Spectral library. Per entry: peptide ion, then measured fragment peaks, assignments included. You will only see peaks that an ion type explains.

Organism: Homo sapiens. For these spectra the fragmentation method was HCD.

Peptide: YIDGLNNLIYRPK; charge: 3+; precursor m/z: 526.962
129.102  147 <y1-H2O>
136.076  999 <imm. Y>
147.113  104 <y1>
226.156  57 <y2-H2O>
244.166  391 <y2>
249.160  745 <a2>
277.155  61 <b2>
342.177  60 <internal LNN>
400.267  112 <y3>
563.331  579 <y4>
643.354  62 <y11-NH3++>
651.865  318 <y11++>
676.415  595 <y5>
789.499  169 <y6>
903.540  160 <y7>
1017.582  134 <y8>
Confidence: 0.99